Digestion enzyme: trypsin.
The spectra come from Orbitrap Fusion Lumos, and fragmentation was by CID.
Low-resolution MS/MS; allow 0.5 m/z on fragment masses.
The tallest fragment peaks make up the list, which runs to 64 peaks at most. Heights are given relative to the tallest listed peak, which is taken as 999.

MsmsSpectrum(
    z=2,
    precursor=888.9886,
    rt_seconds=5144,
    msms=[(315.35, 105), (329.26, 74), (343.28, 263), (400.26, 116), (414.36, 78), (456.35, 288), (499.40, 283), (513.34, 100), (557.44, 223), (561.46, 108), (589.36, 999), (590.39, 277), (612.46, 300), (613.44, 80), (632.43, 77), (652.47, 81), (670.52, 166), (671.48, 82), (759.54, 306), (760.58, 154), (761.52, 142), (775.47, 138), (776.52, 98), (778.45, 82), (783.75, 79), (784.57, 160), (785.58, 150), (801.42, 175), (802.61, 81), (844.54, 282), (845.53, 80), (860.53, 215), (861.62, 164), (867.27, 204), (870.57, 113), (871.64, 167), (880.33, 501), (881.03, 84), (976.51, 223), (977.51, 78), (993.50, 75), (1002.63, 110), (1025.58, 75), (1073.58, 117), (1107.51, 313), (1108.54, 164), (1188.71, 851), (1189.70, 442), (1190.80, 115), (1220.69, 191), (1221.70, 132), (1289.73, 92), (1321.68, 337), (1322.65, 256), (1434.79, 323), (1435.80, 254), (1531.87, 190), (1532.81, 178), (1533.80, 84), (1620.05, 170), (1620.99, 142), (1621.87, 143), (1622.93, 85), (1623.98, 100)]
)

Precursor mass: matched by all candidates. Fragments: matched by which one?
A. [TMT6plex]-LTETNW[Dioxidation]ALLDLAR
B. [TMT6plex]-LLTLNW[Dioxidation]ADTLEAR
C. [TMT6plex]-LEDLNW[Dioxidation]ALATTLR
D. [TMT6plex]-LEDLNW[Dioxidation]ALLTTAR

B, which is [TMT6plex]-LLTLNW[Dioxidation]ADTLEAR.

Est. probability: 0.90
Annotated peaks: 315.35 a1 | 343.28 b1 | 456.35 b2 | 557.44 b3 | 589.36 y5 | 590.39 y5 M+1 | 652.47 b4-18 | 670.52 b4 | 671.48 b4 M+1 | 775.47 y7 | 784.57 b5 | 880.33 precursor-18^2 | 976.51 y8-17 | 977.51 y8-17 M+1 | 993.50 y8 | 1002.63 b6 | 1073.58 b7 | 1107.51 y9 | 1108.54 y9 M+1 | 1188.71 b8 | 1189.70 b8 M+1 | 1220.69 y10 | 1221.70 y10 M+1 | 1289.73 b9 | 1321.68 y11 | 1322.65 y11 M+1 | 1434.79 y12 | 1435.80 y12 M+1 | 1531.87 b11 | 1532.81 b11 M+1